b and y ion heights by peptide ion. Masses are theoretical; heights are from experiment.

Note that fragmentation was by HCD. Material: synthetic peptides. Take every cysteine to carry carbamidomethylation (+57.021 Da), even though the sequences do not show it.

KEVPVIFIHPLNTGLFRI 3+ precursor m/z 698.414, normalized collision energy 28
BEGIN PEAKS
869.0142 = 100 y15(2+)
1030.6044 = 40 y9
357.2133 = 32 b3
918.5483 = 29 y16(2+)
515.8058 = 17 y9(2+)
820.4676 = 14 y7
983.0696 = 14 y17(2+)
1167.6633 = 14 y10
770.9536 = 13 y13(2+)
926.5710 = 13 b8
532.3186 = 11 b9(2+)
584.3353 = 10 y10(2+)
1063.6299 = 9 b9
714.4115 = 7 y12(2+)
258.1448 = 5 b2
666.4185 = 4 b6
933.5516 = 4 y8
132.1019 = 3 y1
640.8773 = 3 y11(2+)
1280.7473 = 3 y11
1427.8158 = 3 y12
605.3770 = 2 y5
706.4246 = 2 y6
END PEAKS

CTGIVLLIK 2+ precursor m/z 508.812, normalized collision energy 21
BEGIN PEAKS
755.5389 = 100 y7
262.0856 = 43 b2
585.4334 = 40 y5
486.3650 = 13 y4
856.5866 = 13 y8
147.1128 = 12 y1
698.5175 = 11 y6
260.1969 = 10 y2
432.1911 = 10 b4
319.1071 = 9 b3
373.2809 = 8 y3
757.4277 = 7 b7
870.5117 = 5 b8
644.3436 = 4 b6
531.2595 = 3 b5
428.7969 = 1 y8(2+)
END PEAKS

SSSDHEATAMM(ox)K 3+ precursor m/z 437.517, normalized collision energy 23
BEGIN PEAKS
568.7392 = 100 y10(2+)
612.2552 = 53 y11(2+)
175.0713 = 23 b2
467.7097 = 12 y8(2+)
496.2258 = 9 y4
597.2735 = 9 y5
525.2231 = 8 y9(2+)
668.3106 = 8 y6
425.1887 = 6 y3
797.3532 = 5 y7
294.1482 = 3 y2
322.1195 = 3 b6(2+)
714.2689 = 3 b7
147.1128 = 2 y1
299.1404 = 2 y5(2+)
357.6381 = 2 b7(2+)
248.6165 = 1 y4(2+)
514.1892 = 1 b5
643.2318 = 1 b6
END PEAKS

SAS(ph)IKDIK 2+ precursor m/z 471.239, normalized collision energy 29
BEGIN PEAKS
260.1969 = 100 y2
147.1128 = 30 y1
682.2808 = 25 b6
616.4028 = 12 y5
503.3188 = 8 y4
159.0764 = 6 b2
375.2238 = 4 y3
783.4012 = 3 y6
392.2042 = 2 y6(2+)
795.3648 = 2 b7
END PEAKS

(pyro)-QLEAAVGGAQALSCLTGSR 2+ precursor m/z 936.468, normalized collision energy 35
BEGIN PEAKS
425.2031 = 100 b4
1277.6267 = 86 y13
496.2402 = 62 b5
354.1660 = 51 b3
780.3669 = 29 y7
1220.6052 = 21 y12
964.4880 = 20 y9
893.4509 = 18 y8
1092.5466 = 18 y10
1376.6951 = 18 y14
319.1725 = 13 y3
595.3086 = 13 b6
225.1234 = 11 b2
420.2201 = 11 y4
693.3348 = 10 y6
175.1190 = 9 y1
1163.5837 = 8 y11
979.4843 = 7 b11
533.3042 = 5 y5
652.3301 = 5 b7
709.3515 = 4 b8
1447.7322 = 4 y15
262.1510 = 3 y2
END PEAKS

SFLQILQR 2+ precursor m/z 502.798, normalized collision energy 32
BEGIN PEAKS
657.4042 = 100 y5
770.4883 = 100 y6
529.3456 = 79 y4
235.1077 = 65 b2
416.2616 = 42 y3
175.1190 = 28 y1
303.1775 = 18 y2
348.1918 = 11 b3
385.7478 = 4 y6(2+)
476.2504 = 3 b4
END PEAKS

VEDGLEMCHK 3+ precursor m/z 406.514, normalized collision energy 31
BEGIN PEAKS
704.2855 = 100 y5
575.2429 = 87 y4
284.1717 = 56 y2
444.2024 = 55 y3
495.2126 = 49 y8(2+)
147.1128 = 48 y1
437.6991 = 45 y7(2+)
229.1183 = 26 b2
409.1884 = 26 y6(2+)
874.3910 = 20 y7
817.3695 = 16 y6
352.6464 = 12 y5(2+)
989.4179 = 8 y8
288.1251 = 4 y4(2+)
344.1452 = 4 b3
559.7339 = 4 y9(2+)
401.1667 = 3 b4
END PEAKS

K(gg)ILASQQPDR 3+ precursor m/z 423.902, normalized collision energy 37
BEGIN PEAKS
387.1987 = 100 y3
175.1190 = 66 y1
469.3133 = 19 b3
515.2573 = 17 y4
540.3504 = 17 b4
290.1459 = 16 y2
356.2292 = 14 b2
194.1030 = 12 y3(2+)
627.3824 = 6 b5
730.3478 = 6 y6
643.3158 = 4 y5
801.3849 = 4 y7
755.4410 = 2 b6
270.6788 = 1 b4(2+)
END PEAKS

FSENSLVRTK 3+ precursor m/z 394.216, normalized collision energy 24
BEGIN PEAKS
517.2855 = 100 y9(2+)
473.7694 = 25 y8(2+)
503.3300 = 15 y4
409.2481 = 10 y7(2+)
235.1077 = 6 b2
404.2616 = 5 y3
616.4141 = 5 y5
703.4461 = 5 y6
817.4890 = 5 y7
352.2267 = 2 y6(2+)
565.2253 = 2 b5
248.1605 = 1 y2
END PEAKS

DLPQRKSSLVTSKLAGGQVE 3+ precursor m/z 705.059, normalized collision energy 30
BEGIN PEAKS
934.0234 = 100 b18(2+)
148.0604 = 63 y1
247.1288 = 55 y2
943.0287 = 32 y18(2+)
812.9727 = 24 b15(2+)
869.9941 = 24 b17(2+)
989.5262 = 24 y10
229.1183 = 21 b2
983.5576 = 19 b19(2+)
720.9121 = 15 b13(2+)
777.4541 = 14 b14(2+)
1124.6422 = 11 b10
888.4785 = 10 y9
841.4834 = 9 b16(2+)
613.3486 = 8 b11(2+)
1088.5946 = 8 y11
562.8248 = 7 b10(2+)
413.2325 = 5 b7(2+)
513.2905 = 5 b9(2+)
1025.5739 = 5 b9
610.3307 = 4 b5
656.8646 = 4 b12(2+)
673.3515 = 4 y7
801.4465 = 4 y8
825.4577 = 4 b7
456.7485 = 3 b8(2+)
489.2303 = 3 y5
560.2675 = 3 y6
738.4257 = 3 b6
1312.7219 = 3 b12
375.1874 = 2 y3
END PEAKS